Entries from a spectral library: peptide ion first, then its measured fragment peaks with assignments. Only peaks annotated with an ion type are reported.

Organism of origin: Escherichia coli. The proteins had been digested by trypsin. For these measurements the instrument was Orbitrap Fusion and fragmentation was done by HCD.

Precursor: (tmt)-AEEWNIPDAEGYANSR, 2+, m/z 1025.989
175.118 ... 20 [y1+], 284.124 ... 13 [internal-PDA], 301.213 ... 29 [b1+], 359.166 ... 15 [y3-NH3+],
402.260 ... 15 [a2+], 406.172 ... 13 [internal-GYAN], 430.256 ... 51 [b2+], 447.230 ... 11 [y4+],
531.303 ... 31 [a3+], 559.298 ... 55 [b3+], 633.250 ... 11 [internal-PDAEGY], 667.315 ... 33 [y6+],
717.381 ... 13 [a4+], 745.378 ... 34 [b4+], 831.426 ... 34 [a5+], 859.420 ... 87 [b5+],
867.394 ... 100 [y8+], 944.508 ... 20 [a6+], 972.505 ... 32 [b6+], 1062.452 ... 9 [y10-NH3+],
1079.473 ... 72 [y10+], 1184.582 ... 12 [b8+], 1492.679 ... 13 [y13+]
Estimated confidence: 99%

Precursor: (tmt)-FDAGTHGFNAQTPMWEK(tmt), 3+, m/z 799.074
110.071 ... 34 [imm. H], 120.081 ... 6 [imm. F], 159.091 ... 5 [imm. W], 201.105 ... 10 [internal-PM-CO],
229.100 ... 5 [internal-PM], 319.140 ... 6 [internal-GFN], 376.281 ... 63 [y1+], 420.716 ... 10 [b6-H2O++],
429.721 ... 45 [b6++], 449.226 ... 6 [b7-H2O++], 458.232 ... 68 [b7++], 492.271 ... 28 [b2+],
505.324 ... 41 [y2+], 531.767 ... 15 [b8++], 563.309 ... 8 [b3+], 588.788 ... 66 [b9++],
620.331 ... 16 [b4+], 624.306 ... 51 [b10++], 688.336 ... 17 [b11++], 691.403 ... 35 [y3+],
693.383 ... 13 [a5+], 703.366 ... 14 [b5-H2O+], 721.378 ... 49 [b5+], 730.356 ... 7 [b12-NH3++],
822.444 ... 20 [y4+], 830.441 ... 6 [a6+], 858.436 ... 12 [b6+], 919.496 ... 100 [y5+],
1020.544 ... 18 [y6+], 1148.600 ... 9 [y7+], 1176.574 ... 8 [b9+]
Estimated confidence: 99%

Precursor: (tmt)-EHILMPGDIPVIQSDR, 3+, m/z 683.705
110.071 ... 22 [imm. H], 175.118 ... 25 [y1+], 248.642 ... 11 [b2++], 270.108 ... 65 [internal-PGD],
305.184 ... 36 [b3++], 359.218 ... 27 [b1+], 361.726 ... 23 [b4++], 401.147 ... 8 [internal-MPGD],
495.274 ... 8 [b7-H2O++], 496.277 ... 88 [b2+], 505.235 ... 9 [y4+], 581.366 ... 11 [a3+],
609.361 ... 62 [b3+], 618.319 ... 23 [y5+], 722.444 ... 52 [b4+], 796.439 ... 10 [y7-H2O+],
814.440 ... 100 [y7+], 853.481 ... 42 [b5+], 927.522 ... 19 [y8+], 1099.570 ... 12 [y10+],
1122.582 ... 13 [b8+], 1196.623 ... 35 [y11+]
Estimated confidence: 99%